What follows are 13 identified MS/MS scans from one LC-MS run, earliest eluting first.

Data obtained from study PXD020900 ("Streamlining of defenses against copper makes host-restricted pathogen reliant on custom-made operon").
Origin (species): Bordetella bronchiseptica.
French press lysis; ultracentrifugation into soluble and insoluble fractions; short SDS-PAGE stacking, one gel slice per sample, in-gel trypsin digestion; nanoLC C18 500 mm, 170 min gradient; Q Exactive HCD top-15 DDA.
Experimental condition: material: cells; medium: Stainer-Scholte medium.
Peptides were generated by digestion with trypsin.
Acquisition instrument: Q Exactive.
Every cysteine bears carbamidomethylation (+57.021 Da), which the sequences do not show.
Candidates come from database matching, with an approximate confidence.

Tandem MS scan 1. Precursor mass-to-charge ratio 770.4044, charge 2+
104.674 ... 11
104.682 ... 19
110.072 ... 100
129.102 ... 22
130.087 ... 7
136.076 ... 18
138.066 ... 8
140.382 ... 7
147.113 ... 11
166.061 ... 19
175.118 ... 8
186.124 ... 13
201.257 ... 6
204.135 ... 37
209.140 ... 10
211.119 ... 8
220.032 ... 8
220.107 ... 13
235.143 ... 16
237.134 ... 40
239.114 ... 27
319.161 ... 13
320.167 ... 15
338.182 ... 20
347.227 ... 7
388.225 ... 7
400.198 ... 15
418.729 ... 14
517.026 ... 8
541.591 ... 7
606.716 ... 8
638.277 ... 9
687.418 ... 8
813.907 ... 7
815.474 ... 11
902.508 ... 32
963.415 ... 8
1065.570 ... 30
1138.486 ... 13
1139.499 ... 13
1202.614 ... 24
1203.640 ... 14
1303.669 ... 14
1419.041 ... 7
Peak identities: 110.072 -> H immonium, 136.076 -> Y immonium, 175.118 -> y1, 209.140 -> a2, 211.119 -> int. HT-CO, 237.134 -> b2, 239.114 -> int. HT, 320.167 -> b3-H2O, 338.182 -> b3, 687.418 -> y7, 815.474 -> y8, 902.508 -> y9, 1065.570 -> y10, 1202.614 -> y11, 1303.669 -> y12
Interpretation: VHTHYSQAAVITGR
Probability correct: 0.99
Modified residues: none; Precursor mass error: -0.7 ppm; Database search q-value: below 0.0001

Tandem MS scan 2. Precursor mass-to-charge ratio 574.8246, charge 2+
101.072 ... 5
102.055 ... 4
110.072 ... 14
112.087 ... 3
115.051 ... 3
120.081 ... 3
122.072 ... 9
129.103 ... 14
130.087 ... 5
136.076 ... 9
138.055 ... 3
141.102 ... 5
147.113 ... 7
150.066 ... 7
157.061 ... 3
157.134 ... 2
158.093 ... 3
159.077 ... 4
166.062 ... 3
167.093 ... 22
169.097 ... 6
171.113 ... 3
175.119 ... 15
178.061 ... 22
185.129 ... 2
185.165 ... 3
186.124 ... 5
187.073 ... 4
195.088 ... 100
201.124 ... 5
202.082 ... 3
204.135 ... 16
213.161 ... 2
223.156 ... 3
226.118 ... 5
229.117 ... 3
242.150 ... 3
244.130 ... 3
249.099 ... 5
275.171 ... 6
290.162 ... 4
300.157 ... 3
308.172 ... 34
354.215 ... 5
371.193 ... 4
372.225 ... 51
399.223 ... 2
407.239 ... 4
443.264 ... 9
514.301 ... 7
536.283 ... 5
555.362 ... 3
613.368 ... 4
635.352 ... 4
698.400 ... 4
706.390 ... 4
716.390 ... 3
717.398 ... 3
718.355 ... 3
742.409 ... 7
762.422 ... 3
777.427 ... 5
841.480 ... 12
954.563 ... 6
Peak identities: 102.055 -> E immonium, 110.072 -> H immonium, 129.103 -> y1-H2O, 130.087 -> y1-NH3, 141.102 -> int. AP-CO, 147.113 -> y1, 167.093 -> a2, 169.097 -> int. AP, 171.113 -> int. VA, 185.165 -> int. IV-CO, 186.124 -> y2-H2O, 195.088 -> b2, 201.124 -> int. VE-CO, 204.135 -> y2, 213.161 -> int. IV, 226.118 -> int. PAG, 229.117 -> int. VE, 242.150 -> int. VAA, 275.171 -> y3, 290.162 -> b3-H2O, 300.157 -> int. EVA, 308.172 -> b3, 354.215 -> y4-H2O, 371.193 -> int. EVAA, 372.225 -> y4, 399.223 -> int. VEVA, 407.239 -> b4, 443.264 -> y5, 514.301 -> y6, 536.283 -> b5, 613.368 -> y7, 635.352 -> b6, 706.390 -> b7, 742.409 -> y8, 777.427 -> b8, 841.480 -> y9, 954.563 -> y10
Interpretation: GHIVEVAAPAGK
Probability correct: 0.99
Modified residues: none; Precursor mass error: -0.3 ppm; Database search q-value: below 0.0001

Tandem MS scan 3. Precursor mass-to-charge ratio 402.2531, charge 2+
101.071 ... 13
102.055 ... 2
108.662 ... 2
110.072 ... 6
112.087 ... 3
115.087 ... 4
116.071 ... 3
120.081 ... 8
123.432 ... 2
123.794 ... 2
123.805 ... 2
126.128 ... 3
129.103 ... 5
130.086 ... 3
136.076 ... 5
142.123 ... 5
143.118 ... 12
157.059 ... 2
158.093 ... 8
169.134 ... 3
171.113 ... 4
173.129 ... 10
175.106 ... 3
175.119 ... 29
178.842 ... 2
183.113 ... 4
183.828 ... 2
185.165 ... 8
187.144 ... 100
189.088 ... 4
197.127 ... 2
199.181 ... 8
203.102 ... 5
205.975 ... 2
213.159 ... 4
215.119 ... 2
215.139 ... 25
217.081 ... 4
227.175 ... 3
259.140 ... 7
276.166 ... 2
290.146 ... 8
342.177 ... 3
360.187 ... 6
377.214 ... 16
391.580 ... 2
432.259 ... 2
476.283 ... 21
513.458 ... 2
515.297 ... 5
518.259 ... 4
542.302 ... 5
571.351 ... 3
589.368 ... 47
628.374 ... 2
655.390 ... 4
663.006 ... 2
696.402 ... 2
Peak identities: 112.087 -> R-NH3 immonium, 158.093 -> y1-NH3, 175.106 -> int. TT-CO, 175.119 -> y1, 185.165 -> int. LV-CO, 187.144 -> a2, 197.127 -> b2-H2O, 199.181 -> int. LL-CO, 203.102 -> int. TT, 213.159 -> int. LV, 215.139 -> b2, 227.175 -> int. LL, 259.140 -> y2-NH3, 276.166 -> y2, 360.187 -> y3-NH3, 377.214 -> y3, 476.283 -> y4, 571.351 -> y5-H2O, 589.368 -> y5
Interpretation: TLLVTTR
Probability correct: 0.99
Modified residues: none; Precursor mass error: +0.5 ppm; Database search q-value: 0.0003

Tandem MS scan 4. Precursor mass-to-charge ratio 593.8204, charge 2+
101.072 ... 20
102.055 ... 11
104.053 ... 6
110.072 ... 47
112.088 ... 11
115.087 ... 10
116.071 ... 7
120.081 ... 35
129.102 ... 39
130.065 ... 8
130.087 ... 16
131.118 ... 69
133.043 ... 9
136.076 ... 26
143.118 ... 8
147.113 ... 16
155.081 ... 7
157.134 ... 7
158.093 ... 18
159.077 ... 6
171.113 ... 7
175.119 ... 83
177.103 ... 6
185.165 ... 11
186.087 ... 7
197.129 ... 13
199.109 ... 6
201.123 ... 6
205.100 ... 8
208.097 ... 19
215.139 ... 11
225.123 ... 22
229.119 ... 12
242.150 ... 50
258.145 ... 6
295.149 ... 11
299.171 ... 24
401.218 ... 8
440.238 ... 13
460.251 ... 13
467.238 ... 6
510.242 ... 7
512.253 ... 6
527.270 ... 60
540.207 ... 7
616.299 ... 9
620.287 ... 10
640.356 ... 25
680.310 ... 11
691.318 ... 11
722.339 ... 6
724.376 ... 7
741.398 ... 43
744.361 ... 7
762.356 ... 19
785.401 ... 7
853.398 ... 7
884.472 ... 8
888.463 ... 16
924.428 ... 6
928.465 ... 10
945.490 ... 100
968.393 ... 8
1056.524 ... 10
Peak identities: 101.072 -> Q immonium, 110.072 -> H immonium, 112.088 -> R-NH3 immonium, 120.081 -> F immonium, 158.093 -> y1-NH3, 175.119 -> y1, 186.087 -> int. QG, 197.129 -> int. TI-H2O, 201.123 -> int. IS, 215.139 -> int. TI, 225.123 -> b2-NH3, 242.150 -> b2, 258.145 -> int. ISG, 295.149 -> y2-NH3, 299.171 -> b3, 440.238 -> y4, 510.242 -> y5-NH3, 527.270 -> y5, 640.356 -> y6, 724.376 -> y7-NH3, 741.398 -> y7, 888.463 -> y8, 928.465 -> y9-NH3, 945.490 -> y9, 1056.524 -> y10-NH3
Interpretation: LQGFTISGAHR
Probability correct: 0.99
Modified residues: none; Precursor mass error: +0.7 ppm; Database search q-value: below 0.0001

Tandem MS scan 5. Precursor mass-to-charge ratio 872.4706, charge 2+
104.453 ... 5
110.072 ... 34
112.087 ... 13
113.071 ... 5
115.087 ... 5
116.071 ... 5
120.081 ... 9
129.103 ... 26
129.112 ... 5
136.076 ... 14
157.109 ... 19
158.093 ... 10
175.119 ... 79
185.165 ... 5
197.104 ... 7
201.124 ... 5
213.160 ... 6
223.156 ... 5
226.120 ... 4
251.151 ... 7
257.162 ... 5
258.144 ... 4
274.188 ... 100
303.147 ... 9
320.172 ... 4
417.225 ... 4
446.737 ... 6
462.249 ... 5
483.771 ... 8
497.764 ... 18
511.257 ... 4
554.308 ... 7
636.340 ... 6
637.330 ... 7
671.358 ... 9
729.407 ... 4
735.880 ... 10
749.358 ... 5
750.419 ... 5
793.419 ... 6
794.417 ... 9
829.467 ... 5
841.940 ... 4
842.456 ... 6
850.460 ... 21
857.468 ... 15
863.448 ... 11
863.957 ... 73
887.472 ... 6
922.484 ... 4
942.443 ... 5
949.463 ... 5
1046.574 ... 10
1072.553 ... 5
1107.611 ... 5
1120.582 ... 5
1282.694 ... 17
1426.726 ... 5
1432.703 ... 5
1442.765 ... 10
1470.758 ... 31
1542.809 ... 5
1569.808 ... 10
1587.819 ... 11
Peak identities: 110.072 -> H immonium, 112.087 -> R-NH3 immonium, 120.081 -> F immonium, 129.112 -> a1, 136.076 -> Y immonium, 157.109 -> y1-H2O, 158.093 -> y1-NH3, 175.119 -> y1, 197.104 -> b2-NH3, 223.156 -> int. HL-CO, 251.151 -> int. HL, 257.162 -> y2-NH3, 274.188 -> y2, 462.249 -> b4, 497.764 -> b9 2+, 554.308 -> b10 2+, 637.330 -> y5, 671.358 -> b12 2+, 729.407 -> b7, 735.880 -> b13 2+, 750.419 -> y6, 794.417 -> y14 2+, 829.467 -> a8, 857.468 -> b8, 863.957 -> prec-NH3 2+, 887.472 -> y7, 1072.553 -> y9, 1107.611 -> b10, 1282.694 -> y11, 1442.765 -> a13, 1470.758 -> b13, 1569.808 -> b14, 1587.819 -> y14
Interpretation: RGFTPLGQHLYAEVR
Probability correct: 0.99
Modified residues: none; Precursor mass error: +2.9 ppm; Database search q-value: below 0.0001

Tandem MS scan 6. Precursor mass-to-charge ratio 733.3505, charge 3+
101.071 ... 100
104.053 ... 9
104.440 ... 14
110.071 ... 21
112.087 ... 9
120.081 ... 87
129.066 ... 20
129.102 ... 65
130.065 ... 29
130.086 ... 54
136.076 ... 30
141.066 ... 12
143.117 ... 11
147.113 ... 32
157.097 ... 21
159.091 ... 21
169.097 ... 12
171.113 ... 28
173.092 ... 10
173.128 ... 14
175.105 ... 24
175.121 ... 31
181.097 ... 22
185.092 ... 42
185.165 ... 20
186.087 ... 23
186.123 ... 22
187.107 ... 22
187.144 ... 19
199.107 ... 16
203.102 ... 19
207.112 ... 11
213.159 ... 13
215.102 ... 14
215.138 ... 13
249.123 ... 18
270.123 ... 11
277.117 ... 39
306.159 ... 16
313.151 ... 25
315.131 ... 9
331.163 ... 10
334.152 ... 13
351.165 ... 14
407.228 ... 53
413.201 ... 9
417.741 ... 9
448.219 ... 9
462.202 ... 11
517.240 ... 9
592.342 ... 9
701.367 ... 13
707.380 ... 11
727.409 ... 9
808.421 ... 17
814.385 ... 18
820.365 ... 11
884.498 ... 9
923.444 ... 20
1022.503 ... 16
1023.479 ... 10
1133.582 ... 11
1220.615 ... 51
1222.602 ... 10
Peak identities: 101.071 -> Q immonium, 120.081 -> F immonium, 129.102 -> y1-H2O, 130.086 -> y1-NH3, 136.076 -> Y immonium, 147.113 -> y1, 159.091 -> W immonium, 175.105 -> a2, 185.092 -> b2-H2O, 203.102 -> b2, 313.151 -> b3-H2O, 315.131 -> int. EGQ, 331.163 -> b3, 407.228 -> y3, 413.201 -> int. PTVD, 517.240 -> b4, 592.342 -> y5, 808.421 -> y7, 923.444 -> y8, 1022.503 -> y9, 1220.615 -> y11
Interpretation: TTQWFEGQPTVDSEGKPYK
Probability correct: 0.99
Modified residues: none; Precursor mass error: -1.4 ppm; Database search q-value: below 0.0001

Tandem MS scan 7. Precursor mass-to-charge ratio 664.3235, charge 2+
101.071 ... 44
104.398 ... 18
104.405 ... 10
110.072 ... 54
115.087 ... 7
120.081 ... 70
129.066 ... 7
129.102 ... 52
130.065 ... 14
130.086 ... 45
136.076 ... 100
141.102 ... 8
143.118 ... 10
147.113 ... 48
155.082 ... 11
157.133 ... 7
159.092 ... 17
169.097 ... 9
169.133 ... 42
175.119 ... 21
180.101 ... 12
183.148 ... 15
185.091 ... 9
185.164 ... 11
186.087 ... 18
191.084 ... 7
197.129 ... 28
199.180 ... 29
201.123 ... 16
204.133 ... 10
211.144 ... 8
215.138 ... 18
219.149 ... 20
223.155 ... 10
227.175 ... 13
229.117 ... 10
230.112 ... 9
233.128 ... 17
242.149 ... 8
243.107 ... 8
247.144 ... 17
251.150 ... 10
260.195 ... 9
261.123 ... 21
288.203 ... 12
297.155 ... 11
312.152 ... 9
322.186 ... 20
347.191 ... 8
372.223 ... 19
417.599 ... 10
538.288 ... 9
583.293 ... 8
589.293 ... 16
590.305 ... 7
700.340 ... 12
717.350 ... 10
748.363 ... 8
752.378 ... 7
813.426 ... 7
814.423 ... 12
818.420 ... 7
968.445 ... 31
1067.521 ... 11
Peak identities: 129.102 -> y1-H2O, 130.086 -> y1-NH3, 136.076 -> Y immonium, 147.113 -> y1, 233.128 -> a2, 260.195 -> y2, 261.123 -> b2, 312.152 -> int. PVD, 538.288 -> y4, 752.378 -> y6, 968.445 -> y8, 1067.521 -> y9
Interpretation: YPVDTDVDYIK
Probability correct: 0.99
Modified residues: none; Precursor mass error: -1.4 ppm; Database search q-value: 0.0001

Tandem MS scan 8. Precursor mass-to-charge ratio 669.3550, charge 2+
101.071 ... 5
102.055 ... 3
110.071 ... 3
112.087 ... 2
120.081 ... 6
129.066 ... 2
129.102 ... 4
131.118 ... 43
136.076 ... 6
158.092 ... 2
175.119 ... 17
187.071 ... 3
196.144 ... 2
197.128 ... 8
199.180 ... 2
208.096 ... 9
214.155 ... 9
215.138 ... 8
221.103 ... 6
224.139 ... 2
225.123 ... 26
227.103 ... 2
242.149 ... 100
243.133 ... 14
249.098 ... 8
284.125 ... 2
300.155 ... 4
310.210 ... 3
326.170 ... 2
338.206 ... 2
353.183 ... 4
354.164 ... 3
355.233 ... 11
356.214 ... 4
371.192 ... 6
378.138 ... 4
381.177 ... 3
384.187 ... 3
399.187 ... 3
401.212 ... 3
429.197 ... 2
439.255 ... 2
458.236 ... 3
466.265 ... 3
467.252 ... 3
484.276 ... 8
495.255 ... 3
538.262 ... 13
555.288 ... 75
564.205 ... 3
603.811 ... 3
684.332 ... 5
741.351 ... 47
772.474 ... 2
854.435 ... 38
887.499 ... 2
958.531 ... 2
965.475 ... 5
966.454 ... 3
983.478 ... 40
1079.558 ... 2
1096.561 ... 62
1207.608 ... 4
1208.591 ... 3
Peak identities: 101.071 -> Q immonium, 102.055 -> E immonium, 112.087 -> R-NH3 immonium, 158.092 -> y1-NH3, 175.119 -> y1, 187.071 -> int. GE, 214.155 -> a2, 215.138 -> int. IE-CO, 224.139 -> b2-H2O, 225.123 -> b2-NH3, 227.103 -> int. EP, 242.149 -> b2, 243.133 -> int. IE, 284.125 -> int. GEP, 300.155 -> int. ELG, 338.206 -> b3-NH3, 353.183 -> int. QIE-H2O, 355.233 -> b3, 356.214 -> int. IEL, 371.192 -> int. QIE, 381.177 -> int. EPGP, 384.187 -> y3-NH3, 401.212 -> y3, 429.197 -> int. ELGE, 458.236 -> y4, 466.265 -> b4-H2O, 467.252 -> b4-NH3, 484.276 -> b4, 538.262 -> y5-NH3, 555.288 -> y5, 603.811 -> y11-H2O 2+, 684.332 -> y6, 741.351 -> y7, 854.435 -> y8, 965.475 -> y9-H2O, 966.454 -> y9-NH3, 983.478 -> y9, 1096.561 -> y10
Interpretation: LQIELGEPGPER
Probability correct: 0.99
Modified residues: none; Precursor mass error: -2.4 ppm; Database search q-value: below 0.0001

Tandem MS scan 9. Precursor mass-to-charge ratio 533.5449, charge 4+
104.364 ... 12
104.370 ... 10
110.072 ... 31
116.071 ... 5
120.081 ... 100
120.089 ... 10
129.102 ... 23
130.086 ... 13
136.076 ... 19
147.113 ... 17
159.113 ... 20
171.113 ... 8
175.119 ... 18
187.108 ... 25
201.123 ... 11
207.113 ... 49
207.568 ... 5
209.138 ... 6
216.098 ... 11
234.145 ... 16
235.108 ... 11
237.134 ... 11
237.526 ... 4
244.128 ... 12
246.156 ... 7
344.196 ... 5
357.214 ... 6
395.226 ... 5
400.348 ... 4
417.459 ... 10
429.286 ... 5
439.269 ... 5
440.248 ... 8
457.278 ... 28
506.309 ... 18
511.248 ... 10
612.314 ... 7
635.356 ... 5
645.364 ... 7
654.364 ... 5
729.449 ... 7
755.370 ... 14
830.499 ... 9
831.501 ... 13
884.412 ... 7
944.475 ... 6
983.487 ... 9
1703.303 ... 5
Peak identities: 110.072 -> H immonium, 120.081 -> F immonium, 129.102 -> y1-H2O, 130.086 -> y1-NH3, 136.076 -> Y immonium, 147.113 -> y1, 159.113 -> int. VS-CO, 171.113 -> int. GL, 187.108 -> int. VS, 209.138 -> int. VH-CO, 216.098 -> int. TN, 234.145 -> y2, 237.134 -> int. VH, 244.128 -> int. SVG, 344.196 -> b3, 357.214 -> int. SVGL, 439.269 -> b4-H2O, 440.248 -> b4-NH3, 457.278 -> b4, 506.309 -> b10 2+, 511.248 -> y5, 755.370 -> y7, 884.412 -> y8, 983.487 -> y9
Interpretation: KTNLVSVGLVHVEPFGGYSK
Probability correct: 0.90
Modified residues: none; Precursor mass error: +1.5 ppm; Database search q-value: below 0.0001

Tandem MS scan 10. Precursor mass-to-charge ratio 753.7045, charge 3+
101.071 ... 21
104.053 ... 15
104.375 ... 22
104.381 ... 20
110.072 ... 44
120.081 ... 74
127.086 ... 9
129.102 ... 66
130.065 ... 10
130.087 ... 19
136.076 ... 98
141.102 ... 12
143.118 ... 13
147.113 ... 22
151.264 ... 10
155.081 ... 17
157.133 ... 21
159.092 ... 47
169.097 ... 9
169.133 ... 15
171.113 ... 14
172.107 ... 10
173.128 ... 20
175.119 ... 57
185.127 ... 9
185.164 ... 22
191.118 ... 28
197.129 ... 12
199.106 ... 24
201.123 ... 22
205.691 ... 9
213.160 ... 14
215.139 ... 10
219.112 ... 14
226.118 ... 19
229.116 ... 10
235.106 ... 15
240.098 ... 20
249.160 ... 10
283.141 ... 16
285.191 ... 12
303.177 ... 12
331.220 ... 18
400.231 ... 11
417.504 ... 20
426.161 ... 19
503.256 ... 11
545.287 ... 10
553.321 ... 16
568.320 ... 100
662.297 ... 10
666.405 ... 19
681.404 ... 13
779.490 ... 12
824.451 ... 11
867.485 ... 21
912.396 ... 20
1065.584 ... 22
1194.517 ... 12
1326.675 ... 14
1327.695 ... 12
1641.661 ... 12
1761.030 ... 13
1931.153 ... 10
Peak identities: 101.071 -> Q immonium, 104.053 -> M immonium, 110.072 -> H immonium, 159.092 -> W immonium, 172.107 -> y3 2+, 175.119 -> y1, 201.123 -> a2, 226.118 -> int. PAG, 229.116 -> b2, 283.141 -> int. PGQ, 400.231 -> y4, 568.320 -> y6, 681.404 -> y7, 867.485 -> y8, 912.396 -> b8, 1065.584 -> y10, 1194.517 -> b11
Interpretation: LDMQAHDTPGQPTWLPAGAPR
Probability correct: 0.90
Modified residues: none; Precursor mass error: +0.6 ppm; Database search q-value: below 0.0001

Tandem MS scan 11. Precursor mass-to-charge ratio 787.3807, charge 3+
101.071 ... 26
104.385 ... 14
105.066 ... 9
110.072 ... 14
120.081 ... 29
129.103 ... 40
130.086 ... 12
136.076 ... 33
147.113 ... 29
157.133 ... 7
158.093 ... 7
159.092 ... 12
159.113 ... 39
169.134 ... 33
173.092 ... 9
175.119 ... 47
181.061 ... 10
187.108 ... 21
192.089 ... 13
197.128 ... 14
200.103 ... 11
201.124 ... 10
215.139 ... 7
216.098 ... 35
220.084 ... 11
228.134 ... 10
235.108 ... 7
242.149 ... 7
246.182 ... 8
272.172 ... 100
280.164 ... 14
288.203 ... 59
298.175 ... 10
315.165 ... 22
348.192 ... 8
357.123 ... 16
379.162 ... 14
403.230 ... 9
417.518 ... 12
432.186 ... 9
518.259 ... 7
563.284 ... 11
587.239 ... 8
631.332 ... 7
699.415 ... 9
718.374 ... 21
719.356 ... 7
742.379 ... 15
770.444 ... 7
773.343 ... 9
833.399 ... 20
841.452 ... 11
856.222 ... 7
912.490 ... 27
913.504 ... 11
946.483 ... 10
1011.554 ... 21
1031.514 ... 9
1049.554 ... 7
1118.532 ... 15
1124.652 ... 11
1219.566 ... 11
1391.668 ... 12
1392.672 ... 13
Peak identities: 101.071 -> Q immonium, 158.093 -> y1-NH3, 159.113 -> a2, 175.119 -> y1, 187.108 -> b2, 280.164 -> int. PVT-H2O, 288.203 -> y2, 298.175 -> int. PVT, 315.165 -> b3, 403.230 -> y3, 518.259 -> y4, 718.374 -> y6, 773.343 -> b8, 833.399 -> y7, 946.483 -> y8, 1118.532 -> y10, 1391.668 -> y13, 1392.672 -> y13 isotope
Interpretation: SVQASDGQPVTATGDLDSLDDIR
Probability correct: 0.99
Modified residues: none; Precursor mass error: +2.7 ppm; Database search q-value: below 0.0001
Likely interfering peptide: SQYALVAVLNQDPR (2+, m/z 787.42): 216.098 -> b2, 272.172 -> y2, 379.162 -> b3, 563.284 -> b5, 841.452 -> y7, 912.490 -> y8, 1011.554 -> y9

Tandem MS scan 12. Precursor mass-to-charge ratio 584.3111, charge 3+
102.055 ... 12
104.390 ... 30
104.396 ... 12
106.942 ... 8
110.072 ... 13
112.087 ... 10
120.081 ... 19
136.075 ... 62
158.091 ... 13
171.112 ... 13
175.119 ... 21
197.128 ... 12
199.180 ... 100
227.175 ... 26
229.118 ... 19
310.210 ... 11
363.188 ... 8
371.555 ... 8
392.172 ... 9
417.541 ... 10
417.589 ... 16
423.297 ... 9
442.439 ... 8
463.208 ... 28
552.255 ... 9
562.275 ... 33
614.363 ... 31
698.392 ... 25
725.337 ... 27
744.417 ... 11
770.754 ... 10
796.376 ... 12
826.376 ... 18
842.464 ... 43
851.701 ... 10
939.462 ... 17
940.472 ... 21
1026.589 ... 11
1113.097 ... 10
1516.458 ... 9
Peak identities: 112.087 -> R-NH3 immonium, 136.075 -> Y immonium, 158.091 -> y1-NH3, 175.119 -> y1, 392.172 -> y3, 463.208 -> y4, 562.275 -> y5, 614.363 -> b6, 725.337 -> y6, 796.376 -> y7, 842.464 -> b8, 1026.589 -> b10
Interpretation: RLGSTVLDLAYVACGR
Probability correct: 0.99
Modified residues: only the fixed ones; Precursor mass error: -4.6 ppm; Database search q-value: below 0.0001

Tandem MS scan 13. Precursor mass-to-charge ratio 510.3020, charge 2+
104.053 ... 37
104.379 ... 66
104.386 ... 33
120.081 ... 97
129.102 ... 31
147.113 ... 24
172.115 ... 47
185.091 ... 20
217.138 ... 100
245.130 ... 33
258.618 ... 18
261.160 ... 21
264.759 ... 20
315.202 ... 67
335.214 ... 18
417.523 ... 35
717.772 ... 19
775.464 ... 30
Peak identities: 104.053 -> M immonium, 120.081 -> F immonium, 129.102 -> y1-H2O, 147.113 -> y1, 185.091 -> int. SP, 217.138 -> a2, 245.130 -> b2, 261.160 -> int. LF, 315.202 -> y3, 775.464 -> y7
Interpretation: MLFLLSPAK
Probability correct: 0.90
Modified residues: none; Precursor mass error: +0.9 ppm; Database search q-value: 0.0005